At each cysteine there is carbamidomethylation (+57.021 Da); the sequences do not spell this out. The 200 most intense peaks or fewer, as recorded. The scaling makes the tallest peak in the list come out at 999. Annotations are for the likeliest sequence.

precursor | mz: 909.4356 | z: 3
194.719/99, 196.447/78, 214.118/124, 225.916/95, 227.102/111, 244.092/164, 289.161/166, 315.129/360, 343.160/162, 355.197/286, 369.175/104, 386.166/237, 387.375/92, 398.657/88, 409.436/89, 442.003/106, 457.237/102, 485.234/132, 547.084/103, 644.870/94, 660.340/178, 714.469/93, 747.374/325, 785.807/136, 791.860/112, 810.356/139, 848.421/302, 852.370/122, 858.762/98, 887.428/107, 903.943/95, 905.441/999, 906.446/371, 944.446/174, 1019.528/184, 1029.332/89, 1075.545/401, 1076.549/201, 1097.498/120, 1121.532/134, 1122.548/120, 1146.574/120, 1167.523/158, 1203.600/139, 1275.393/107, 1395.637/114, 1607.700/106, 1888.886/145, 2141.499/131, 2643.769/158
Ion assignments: y2 +NR = 289.16 | y6 = 660.34 | y7 +S = 747.37 | y8 +T = 848.42 | y9 +G = 905.44 | y11 +GL = 1075.55 | y12 +A = 1146.57 | y13 +G = 1203.60 | y20++ = 944.45 | y23++ +PEK = 1121.53 | b2 +VN = 214.12 | b3 +E = 343.16 | b5 +AA = 485.23 | b13 = 1395.64 | y9-H2O = 887.43 | a5 = 457.24 | PE internal = 227.10 | NE internal = 244.09 | NEA internal = 315.13 | PEK internal = 355.20 | EAAP internal = 369.18 | NEAA internal = 386.17 | y9 isotope = 906.45 | y11 isotope = 1076.55
Match: VNEAAPEKPQDDTGAGAGLGTSSANVNR [0.90]
Modifications: none
Elemental formula: C110H180N36O45
Monoisotopic mass: 2725.2903 Da
Precursor mass error: -2.0 ppm
Explained intensity: 65%
Order not shown by the fragments: V1-N2, P6-K8, P9-T13, G14-A15, G18-L19, S23-V26, N27-R28

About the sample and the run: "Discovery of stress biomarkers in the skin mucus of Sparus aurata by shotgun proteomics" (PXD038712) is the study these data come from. The biological material was derived from Sparus aurata. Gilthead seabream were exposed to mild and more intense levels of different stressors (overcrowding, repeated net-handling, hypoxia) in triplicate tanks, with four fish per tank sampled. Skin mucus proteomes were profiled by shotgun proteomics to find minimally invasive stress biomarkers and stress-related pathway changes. The sample: material: skin mucus; treatment: hypoxia. enzyme=trypsin. Acquisition was done on Q Exactive.